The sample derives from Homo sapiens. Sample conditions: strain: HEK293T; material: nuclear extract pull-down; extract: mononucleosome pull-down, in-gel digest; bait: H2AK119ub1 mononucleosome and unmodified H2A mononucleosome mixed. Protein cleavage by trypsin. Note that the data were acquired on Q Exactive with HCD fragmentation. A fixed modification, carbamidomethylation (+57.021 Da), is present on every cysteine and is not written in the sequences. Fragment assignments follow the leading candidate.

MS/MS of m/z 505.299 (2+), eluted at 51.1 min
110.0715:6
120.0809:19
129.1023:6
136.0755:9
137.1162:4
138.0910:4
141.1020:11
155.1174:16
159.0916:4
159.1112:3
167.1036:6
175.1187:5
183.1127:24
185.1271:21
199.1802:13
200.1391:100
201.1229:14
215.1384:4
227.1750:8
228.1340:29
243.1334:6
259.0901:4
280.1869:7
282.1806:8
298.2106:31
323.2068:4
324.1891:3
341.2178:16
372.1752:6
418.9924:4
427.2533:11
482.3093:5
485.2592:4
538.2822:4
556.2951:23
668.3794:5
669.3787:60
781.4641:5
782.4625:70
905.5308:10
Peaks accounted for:
m/z 185.1271: y1
m/z 298.2106: y2
m/z 427.2533: y3
m/z 556.2951: y4
m/z 669.3787: y5
m/z 782.4625: y6
m/z 228.1340: b2
m/z 341.2178: b3
m/z 538.2822: y4-H2O
m/z 323.2068: b3-H2O
m/z 324.1891: b3-NH3
m/z 200.1391: a2
m/z 199.1802: int. LL-CO
m/z 215.1384: int. LE-CO
m/z 227.1750: int. LL
m/z 243.1334: int. LE
m/z 259.0901: int. EE
m/z 372.1752: int. LEE
m/z 485.2592: int. LLEE
Leading candidate: NLLLEEIR(+10.01)
Confidence: 0.99
Modifications: a heavy SILAC label on R8; Monoisotopic mass: 1008.5843 Da; Bond coverage: 6 of 7; Protein: ATPase family AAA domain-containing protein 5 (ATAD5, Q96QE3); Observed mass: 1008.583 Da